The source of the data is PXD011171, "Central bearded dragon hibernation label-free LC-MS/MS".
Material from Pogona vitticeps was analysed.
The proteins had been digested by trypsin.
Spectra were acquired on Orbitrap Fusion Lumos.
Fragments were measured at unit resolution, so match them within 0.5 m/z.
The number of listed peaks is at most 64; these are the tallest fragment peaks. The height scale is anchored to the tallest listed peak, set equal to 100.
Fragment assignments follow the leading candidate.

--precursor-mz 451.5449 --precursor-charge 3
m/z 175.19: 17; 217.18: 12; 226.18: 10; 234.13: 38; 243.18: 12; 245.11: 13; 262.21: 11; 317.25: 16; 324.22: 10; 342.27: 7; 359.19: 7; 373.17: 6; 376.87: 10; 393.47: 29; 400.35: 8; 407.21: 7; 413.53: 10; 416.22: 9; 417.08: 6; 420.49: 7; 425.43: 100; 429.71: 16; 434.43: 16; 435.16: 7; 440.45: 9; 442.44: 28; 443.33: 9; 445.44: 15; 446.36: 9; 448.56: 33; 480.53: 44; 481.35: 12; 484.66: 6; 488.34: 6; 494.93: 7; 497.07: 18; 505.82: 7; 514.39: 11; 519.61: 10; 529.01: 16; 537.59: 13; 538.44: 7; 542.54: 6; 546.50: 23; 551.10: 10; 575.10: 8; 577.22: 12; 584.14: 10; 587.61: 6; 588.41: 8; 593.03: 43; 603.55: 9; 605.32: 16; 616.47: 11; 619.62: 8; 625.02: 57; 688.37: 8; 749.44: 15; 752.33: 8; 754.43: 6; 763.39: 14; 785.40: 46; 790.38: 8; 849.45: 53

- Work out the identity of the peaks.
  y1 +R at 175.19, y3 +AA at 317.25, y5 +C(cam)K at 605.32, y6 +M(ox) at 752.33, y6²⁺ at 376.87, y7 +P at 849.45, y7²⁺ at 425.43, y9²⁺ +NQ at 546.50, b2 +NF at 262.21, y5-NH3 at 588.41, b2-NH3 at 245.11, b3-NH3 at 359.19, a2 at 234.13

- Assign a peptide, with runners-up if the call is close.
  * NFNQPM(ox)C(cam)KAAR	very strong